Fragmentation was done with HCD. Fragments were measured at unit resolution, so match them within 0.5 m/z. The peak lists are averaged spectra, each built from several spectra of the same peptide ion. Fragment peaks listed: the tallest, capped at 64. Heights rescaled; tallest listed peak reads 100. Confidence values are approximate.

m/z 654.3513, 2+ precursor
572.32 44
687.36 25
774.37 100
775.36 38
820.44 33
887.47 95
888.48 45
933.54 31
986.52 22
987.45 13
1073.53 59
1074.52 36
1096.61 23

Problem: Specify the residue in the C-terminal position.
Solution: The residue is arginine (R).

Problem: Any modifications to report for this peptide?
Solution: None to report.

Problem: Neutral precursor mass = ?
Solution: In daltons, 1306.688, from (m/z − 1.00728) × 2.

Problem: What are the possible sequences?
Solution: YASVISDILGNR, 0.99

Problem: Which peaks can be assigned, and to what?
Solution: 572.32 (y5); 687.36 (y6); 774.37 (y7); 775.36 (y7+i); 887.47 (y8); 888.48 (y8+i); 986.52 (y9); 987.45 (y9+i); 1073.53 (y10); 1074.52 (y10+i)

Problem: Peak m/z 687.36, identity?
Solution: Peak m/z 687.36 -> y6: the last 6 residues (DILGNR), charge 1+.

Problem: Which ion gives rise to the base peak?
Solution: Ion y7 is the peak at m/z 774.37: the last 7 residues (SDILGNR), charge 1+.

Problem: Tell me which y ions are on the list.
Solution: y5, y6, y7, y8, y9 and y10.